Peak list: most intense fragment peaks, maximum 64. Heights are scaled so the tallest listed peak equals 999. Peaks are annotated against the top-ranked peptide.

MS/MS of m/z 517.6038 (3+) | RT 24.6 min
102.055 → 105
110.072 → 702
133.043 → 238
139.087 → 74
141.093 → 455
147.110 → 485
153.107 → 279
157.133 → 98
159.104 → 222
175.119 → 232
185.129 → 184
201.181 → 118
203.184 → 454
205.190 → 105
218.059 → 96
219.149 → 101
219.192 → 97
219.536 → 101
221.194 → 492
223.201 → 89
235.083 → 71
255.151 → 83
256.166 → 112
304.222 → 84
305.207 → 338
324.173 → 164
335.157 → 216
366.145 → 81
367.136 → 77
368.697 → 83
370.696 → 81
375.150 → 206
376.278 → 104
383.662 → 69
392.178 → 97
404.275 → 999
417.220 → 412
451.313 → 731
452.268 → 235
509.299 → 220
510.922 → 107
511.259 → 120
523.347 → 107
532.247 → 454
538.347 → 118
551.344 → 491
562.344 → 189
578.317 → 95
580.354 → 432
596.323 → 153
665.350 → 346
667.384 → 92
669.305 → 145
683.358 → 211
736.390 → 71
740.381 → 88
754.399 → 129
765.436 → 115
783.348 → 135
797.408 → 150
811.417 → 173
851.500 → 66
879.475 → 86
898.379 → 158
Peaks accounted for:
- E immonium, 102.055
- C(cam) immonium, 133.043
- tag ion, 305.207
- y3 2+, 370.696
- y1, 451.313
- b2, 509.299
- y2-H2O, 562.344
- b3-H2O, 578.317
- y2, 580.354
- b3, 596.323
- b4-H2O, 665.350
- b4, 683.358
- b5-H2O, 736.390
- y3, 740.381
- b5, 754.399
- y4, 797.408
- b6, 811.417
Sequences that fit:
* [iTRAQ8plex]-FGSSAGC[Carbamidomethyl]EK[iTRAQ8plex]	0.99
Modifications: an iTRAQ 8-plex tag on the N-terminus, carbamidomethylation on C7 and an iTRAQ 8-plex tag on K9; Precursor error: -8.0 ppm; Backbone bonds with an ion: 7 of 8; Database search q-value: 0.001; Stretches of unproven order: F1-G2

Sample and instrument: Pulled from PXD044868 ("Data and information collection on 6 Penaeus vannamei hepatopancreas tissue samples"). The origin of the sample is Penaeus vannamei. Conditions of this sample: material: hepatopancreas; treatment: white spot syndrome virus infection; time: 12 h post infection. Protein cleavage by trypsin. Data acquired on Q Exactive HF.